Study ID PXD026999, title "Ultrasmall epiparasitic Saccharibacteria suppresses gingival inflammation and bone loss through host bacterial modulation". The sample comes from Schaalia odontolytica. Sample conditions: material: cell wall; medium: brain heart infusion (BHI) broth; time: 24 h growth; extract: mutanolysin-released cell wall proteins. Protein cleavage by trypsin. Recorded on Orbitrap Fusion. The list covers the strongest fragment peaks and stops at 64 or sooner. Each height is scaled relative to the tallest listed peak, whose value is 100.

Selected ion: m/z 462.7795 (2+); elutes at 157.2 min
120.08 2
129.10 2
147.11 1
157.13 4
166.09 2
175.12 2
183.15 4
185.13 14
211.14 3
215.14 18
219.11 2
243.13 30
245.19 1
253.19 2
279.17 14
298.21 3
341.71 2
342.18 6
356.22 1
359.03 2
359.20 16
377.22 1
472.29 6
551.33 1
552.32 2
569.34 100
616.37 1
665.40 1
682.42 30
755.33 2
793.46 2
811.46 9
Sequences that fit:
#1 LELPLPSR (99%)
Modified residues: none; Elemental formula: C42H73N11O12; Precursor mass error: +0.5 ppm; Bond coverage: 6 of 7
Identified fragments: 569.34 (y5) | 243.13 (b2) | 682.42 (y6) | 215.14 (a2) | 359.20 (y3) | 811.46 (y7) | 342.18 (y3-NH3) | 472.29 (y4) | 183.15 (int. LP-CO) | 211.14 (int. LP) | 175.12 (y1) | 793.46 (y7-H2O) | 552.32 (y5-NH3) | 341.71 (y6^2) | 665.40 (y6-NH3) | 551.33 (y5-H2O) | 356.22 (b3)